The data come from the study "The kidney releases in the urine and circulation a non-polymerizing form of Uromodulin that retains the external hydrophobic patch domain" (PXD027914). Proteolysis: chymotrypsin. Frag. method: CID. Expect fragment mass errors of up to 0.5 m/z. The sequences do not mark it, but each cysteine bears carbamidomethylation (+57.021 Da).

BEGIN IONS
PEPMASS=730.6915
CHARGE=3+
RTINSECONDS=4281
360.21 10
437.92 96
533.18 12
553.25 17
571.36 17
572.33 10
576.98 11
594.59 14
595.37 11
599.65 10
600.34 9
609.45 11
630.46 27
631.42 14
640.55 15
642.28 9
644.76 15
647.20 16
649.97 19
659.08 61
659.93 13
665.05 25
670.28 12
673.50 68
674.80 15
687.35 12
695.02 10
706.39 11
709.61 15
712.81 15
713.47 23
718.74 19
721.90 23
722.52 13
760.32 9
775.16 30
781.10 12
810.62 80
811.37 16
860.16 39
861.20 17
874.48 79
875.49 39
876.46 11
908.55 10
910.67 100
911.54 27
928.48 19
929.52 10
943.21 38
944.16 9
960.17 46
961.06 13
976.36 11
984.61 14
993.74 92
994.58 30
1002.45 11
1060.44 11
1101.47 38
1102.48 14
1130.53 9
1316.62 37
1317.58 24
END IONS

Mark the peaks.
910.67: y16(2+), 437.92: y7(2+), 993.74: b19(2+), 810.62: y14(2+), 874.48: y7, 673.50: y18(3+), 659.08: b13(2+), 960.17: y17(2+), 860.16: y15(2+), 875.49: y7+i, 943.21: b18(2+), 1316.62: b13, 775.16: y13(2+), 630.46: y5 or y11(2+), 1317.58: b13+i, 649.97: b13-H2O(2+), 571.36: b6, 553.25: b6-H2O, 640.55: y17(3+), 594.59: b12(2+), 533.18: y4, 781.10: b15(2+), 1002.45: b10, 1060.44: y9, 695.02: y12(2+), 760.32: y6-NH3, 642.28: b7, 1130.53: b11

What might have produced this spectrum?
GDVVTVACEAKGEPM(+15.99)PKVTW
ID confidence: 99%

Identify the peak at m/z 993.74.
m/z 993.74 represents b19(2+), namely the first 19 residues (GDVVTVACEAKGEPMPKVT), charge 2+.

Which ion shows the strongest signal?
Identity of m/z 910.67: y16(2+) - the last 16 residues (TVACEAKGEPMPKVTW), charge 2+.

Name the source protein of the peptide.
Matrix-remodeling-associated protein 5 (MXRA5, Q9NR99), residues 2361 to 2380.

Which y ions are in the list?
y4, y7, y9, y12, y13, y14, y15, y16, y17 and y18.